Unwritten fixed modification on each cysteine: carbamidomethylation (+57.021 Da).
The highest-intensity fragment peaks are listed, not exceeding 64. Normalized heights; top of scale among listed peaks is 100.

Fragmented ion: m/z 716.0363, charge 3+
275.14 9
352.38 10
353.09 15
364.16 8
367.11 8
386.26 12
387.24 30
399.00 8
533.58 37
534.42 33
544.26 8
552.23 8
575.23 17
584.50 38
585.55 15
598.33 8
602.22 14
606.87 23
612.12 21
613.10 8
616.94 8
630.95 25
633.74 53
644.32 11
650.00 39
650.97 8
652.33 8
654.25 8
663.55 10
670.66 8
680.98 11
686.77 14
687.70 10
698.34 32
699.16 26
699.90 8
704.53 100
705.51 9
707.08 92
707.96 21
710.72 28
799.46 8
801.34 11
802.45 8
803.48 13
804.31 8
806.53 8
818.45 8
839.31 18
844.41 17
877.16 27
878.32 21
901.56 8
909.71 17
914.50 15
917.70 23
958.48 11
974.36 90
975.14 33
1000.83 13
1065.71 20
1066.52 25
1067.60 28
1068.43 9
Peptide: AQGHFLFIVGEEDKNINSK
Est. probability: 0.99
Modified residues: none
Chemical formula: C96H148N26O30
Bond coverage: 11 of 18
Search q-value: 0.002
Protein: Bile acid-CoA:amino acid N-acyltransferase (BAAT, F7CVD9)
Protein's organism: Equus caballus
Residues whose order the peaks leave open: A1-Q2, V9-E12, N15-S18
Matched peaks: 352.38: y_6++; 575.23: y_5; 616.94: y_11++; 630.95: y_16+++; 650.00: y_17+++; 654.25: b_6; 801.34: b_7; 803.48: y_14++; 818.45: y_7; 877.16: y_15++; 914.50: b_8; 974.36: y_17++; 1000.83: b_18++

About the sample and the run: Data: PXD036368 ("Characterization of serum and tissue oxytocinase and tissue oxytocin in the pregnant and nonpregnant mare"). The sample analysed here came from Equus caballus. Proteins were cut into peptides with trypsin. The mass spectrometer was Orbitrap Fusion. Expect fragment mass errors of up to 0.5 m/z.